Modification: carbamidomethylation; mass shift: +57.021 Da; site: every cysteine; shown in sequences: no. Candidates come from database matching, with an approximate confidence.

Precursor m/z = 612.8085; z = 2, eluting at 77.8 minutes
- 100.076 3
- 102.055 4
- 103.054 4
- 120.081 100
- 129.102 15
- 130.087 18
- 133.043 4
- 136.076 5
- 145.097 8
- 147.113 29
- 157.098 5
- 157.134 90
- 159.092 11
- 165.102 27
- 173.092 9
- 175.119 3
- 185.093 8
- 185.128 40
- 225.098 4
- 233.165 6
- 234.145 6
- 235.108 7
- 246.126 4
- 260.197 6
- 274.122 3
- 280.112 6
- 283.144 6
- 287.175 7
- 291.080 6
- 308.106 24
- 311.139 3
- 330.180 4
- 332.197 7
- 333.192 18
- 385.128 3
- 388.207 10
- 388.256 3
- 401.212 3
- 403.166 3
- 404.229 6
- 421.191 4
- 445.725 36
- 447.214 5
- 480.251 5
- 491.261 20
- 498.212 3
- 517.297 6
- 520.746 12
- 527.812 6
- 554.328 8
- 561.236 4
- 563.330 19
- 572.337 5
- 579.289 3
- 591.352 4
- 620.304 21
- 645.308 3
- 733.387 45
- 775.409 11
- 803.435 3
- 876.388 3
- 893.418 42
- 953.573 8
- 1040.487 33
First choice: ALFCLESAWK [near certain]
Modifications: only the fixed ones
Theoretical neutral mass: 1223.6009 Da
Mass error: +1.3 ppm
Organism: Homo sapiens
Marked peaks:
102.055 Imm-E
120.081 Imm-F
129.102 y(1)-H2O
130.087 y(1)-NH3
133.043 Imm-C(cam)
147.113 y(1)
157.134 a(2)
159.092 Imm-W
185.128 b(2)
246.126 internal CL-CO
274.122 internal CL
280.112 internal FC-CO
308.106 internal FC
332.197 b(3)
333.192 y(2)
403.166 internal CLE
404.229 y(3)
421.191 internal LFC
447.214 y(7)++
491.261 y(4)
520.746 y(8)++
620.304 y(5)
733.387 y(6)
876.388 y(7)-NH3
893.418 y(7)
1040.487 y(8)

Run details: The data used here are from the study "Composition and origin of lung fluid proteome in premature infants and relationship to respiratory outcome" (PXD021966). Sample species: Homo sapiens. The sample: material: blood plasma; clinical group: intubated premature infant with lung injury. Proteins were subjected to digestion with trypsin. The fragmentation method was HCD, and the measurements were made on Q Exactive.